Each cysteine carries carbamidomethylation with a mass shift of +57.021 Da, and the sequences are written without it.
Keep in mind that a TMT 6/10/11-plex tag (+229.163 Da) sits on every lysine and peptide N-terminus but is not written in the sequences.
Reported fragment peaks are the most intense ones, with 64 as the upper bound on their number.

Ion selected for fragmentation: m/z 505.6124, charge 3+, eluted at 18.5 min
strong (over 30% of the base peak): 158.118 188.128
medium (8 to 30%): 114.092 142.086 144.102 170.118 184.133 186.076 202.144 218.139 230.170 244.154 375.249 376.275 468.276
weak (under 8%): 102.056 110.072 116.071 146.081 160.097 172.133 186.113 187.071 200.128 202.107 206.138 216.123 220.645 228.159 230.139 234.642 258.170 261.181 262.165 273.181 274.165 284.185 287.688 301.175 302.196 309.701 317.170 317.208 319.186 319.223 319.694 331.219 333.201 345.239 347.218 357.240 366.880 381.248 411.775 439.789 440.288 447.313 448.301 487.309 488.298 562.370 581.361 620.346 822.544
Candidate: THLGEQDEK (0.90)
Molecular formula: C59[13C]8H109N15[15N]2O22; Mass error: +0.8 ppm; Bonds covered: 6 of 8; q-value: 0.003; Precursor neutral mass: 1513.815 Da; Order taken from the database: E5-Q6, D7-E8
Peak identities:
ion	m/z
y1	376.275
y3	620.346
b1	331.219
b2	468.276
b2 2+	234.642
b3	581.361
b4 2+	319.694
y2-H2O	487.309
y2-H2O 2+	244.154
imm E	102.056
imm H	110.072
tag ion	230.170

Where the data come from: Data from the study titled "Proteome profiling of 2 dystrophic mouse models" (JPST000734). Derived from Mus musculus. Sample details: strain: C57BL/6 background; material: tibialis anterior muscle; health: mixed: healthy and Duchenne muscular dystrophy models; multiplexed genotypes: wild type, mdx, mdx52 (3 mice each); fraction: IEF fraction 67. Digestion: trypsin. Mass spectrometer Q Exactive, fragmentation HCD.